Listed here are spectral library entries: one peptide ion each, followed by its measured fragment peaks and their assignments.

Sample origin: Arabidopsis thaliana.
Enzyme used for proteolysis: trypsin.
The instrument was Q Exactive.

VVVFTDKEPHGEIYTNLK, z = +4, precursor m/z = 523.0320
474.242 16
483.274 23
492.244 6
506.311 16
516.623 36
537.779 16 y9(2+)
542.772 12
548.949 8 y14(3+)
562.841 10
570.776 10
577.312 12 y10-H2O(2+)
586.312 36 y10(2+)
592.627 4
597.973 46 y15(3+)
603.282 9
611.376 50
621.289 16
624.998 12
630.998 33 y16(3+)
638.360 18 y5
641.826 8 y11-H2O(2+)
646.320 5
664.013 18 y17(3+)
675.900 9
697.337 5 int(PHGEIY)
702.342 5
709.351 5
714.881 27 y12(2+)
751.434 12 y6
758.400 12
766.855 5
772.391 25 y13(2+)
808.378 4
813.915 11 y14-H2O(2+)
822.922 95 y14(2+)
833.371 4
880.474 6 y7
887.452 19 y15-H2O(2+)
896.457 65 y15(2+)
937.503 43 y8
1074.570 10 y9
1154.579 16 y10-NH3
1171.615 100 y10
Estimated confidence: 99%